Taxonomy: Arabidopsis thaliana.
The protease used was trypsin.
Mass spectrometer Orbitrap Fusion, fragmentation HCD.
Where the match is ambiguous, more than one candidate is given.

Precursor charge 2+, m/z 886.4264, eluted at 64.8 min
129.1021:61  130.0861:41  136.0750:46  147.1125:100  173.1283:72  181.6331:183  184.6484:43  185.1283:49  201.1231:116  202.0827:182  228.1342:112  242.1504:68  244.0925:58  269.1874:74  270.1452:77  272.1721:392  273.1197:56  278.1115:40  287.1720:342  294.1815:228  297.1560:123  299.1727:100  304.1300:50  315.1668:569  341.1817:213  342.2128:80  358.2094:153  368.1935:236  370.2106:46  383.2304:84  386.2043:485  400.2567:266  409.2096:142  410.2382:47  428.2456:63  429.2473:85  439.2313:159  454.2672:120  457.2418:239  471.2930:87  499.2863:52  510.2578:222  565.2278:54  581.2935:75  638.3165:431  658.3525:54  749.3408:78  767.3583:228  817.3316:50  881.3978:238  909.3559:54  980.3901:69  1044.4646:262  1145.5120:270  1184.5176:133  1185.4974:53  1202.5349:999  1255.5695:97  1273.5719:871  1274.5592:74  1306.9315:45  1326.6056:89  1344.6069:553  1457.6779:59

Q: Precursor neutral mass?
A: Neutral mass = 2 × (m/z − 1.00728) = 1770.838 Da.

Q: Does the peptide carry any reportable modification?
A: No modification to report.

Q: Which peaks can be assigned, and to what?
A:
y1 +K	147.1125
y2 +F	294.1815
y3 +D	409.2096
y4 +T	510.2578
y5 +A	581.2935
y6 +G	638.3165
y7 +E	767.3583
y8 +N	881.3978
y9 +Y	1044.4646
y10 +T	1145.5120
y11 +G	1202.5349
y12 +A	1273.5719
y13 +A	1344.6069
y14 +L	1457.6779
b2 +IS	201.1231
b4 +GG	315.1668
b5 +L	428.2456
b6 +A	499.2863
y1-H2O	129.1021
y1-NH3	130.0861
y7-H2O	749.3408
y11-H2O	1184.5176
y11-NH3	1185.4974
y12-H2O	1255.5695
y13-H2O	1326.6056
b4-H2O	297.1560
b5-H2O	410.2382
a2	173.1283
a4	287.1720
a5	400.2567
a6	471.2930
int. LA	185.1283
int. SGG	202.0827
int. GGL	228.1342
int. GLA	242.1504
int. NE	244.0925
int. YN	278.1115
int. GGLA	299.1727
imm(Y)	136.0750

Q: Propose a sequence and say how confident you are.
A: {"ISGGLAAGTYNEGATDFK": "very strong"}

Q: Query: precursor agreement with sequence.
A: By calculation the m/z is 886.4285, which means an error of -2.4 ppm.

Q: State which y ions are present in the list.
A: y1, y2, y3, y4, y5, y6, y7, y8, y9, y10, y11, y12, y13 and y14.

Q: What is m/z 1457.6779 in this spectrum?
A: Assignment for m/z 1457.6779: y14, i.e. the last 14 residues (LAAGTYNEGATDFK), charge 1+.